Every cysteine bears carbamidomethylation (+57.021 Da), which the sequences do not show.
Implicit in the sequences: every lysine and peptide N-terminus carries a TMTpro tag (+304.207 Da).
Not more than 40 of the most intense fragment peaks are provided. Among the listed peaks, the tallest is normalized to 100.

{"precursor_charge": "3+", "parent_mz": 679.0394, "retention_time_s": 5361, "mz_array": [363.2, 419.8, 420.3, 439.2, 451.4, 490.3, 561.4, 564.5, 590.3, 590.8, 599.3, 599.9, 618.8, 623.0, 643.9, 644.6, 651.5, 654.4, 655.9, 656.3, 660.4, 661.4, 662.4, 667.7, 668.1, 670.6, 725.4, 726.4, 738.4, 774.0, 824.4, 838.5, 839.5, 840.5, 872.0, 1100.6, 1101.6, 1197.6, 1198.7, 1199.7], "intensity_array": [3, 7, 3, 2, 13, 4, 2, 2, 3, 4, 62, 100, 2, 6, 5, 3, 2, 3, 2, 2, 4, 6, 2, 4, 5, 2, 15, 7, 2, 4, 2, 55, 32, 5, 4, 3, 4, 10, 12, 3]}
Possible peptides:
1) GYEALPPEDVVATLTR [90%]
Chemical formula: C85[13C]7H148N20[15N]2O29
Intensity explained: 49%
Protein match: Anhydro-N-acetylmuramic acid kinase (anmK, A0A291QKE1)
Location: 255-270
Protein's organism: Streptomyces formicae
Order not shown by the fragments: G1-E3, P7-V10, T13-R16
Peak annotations: y4+ 490.3 | y5+ 561.4 | y11++ 599.3 | b3+ 654.4 | y12++ 655.9 | y6+ 660.4 | b4+ 725.4 | b4+ isotope 726.4 | b5+ 838.5 | b5+ isotope 839.5 | y10+ 1100.6 | y11+ 1197.6

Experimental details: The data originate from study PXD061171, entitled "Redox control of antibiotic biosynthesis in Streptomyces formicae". Species of origin: Streptomyces formicae. Experimental condition: material: whole-cell biomass; medium: SFM agar; time: 5 days growth. The proteins underwent trypsin digestion. Instrument: Orbitrap Eclipse, CID. The fragment scans are low resolution (about ±0.5 m/z).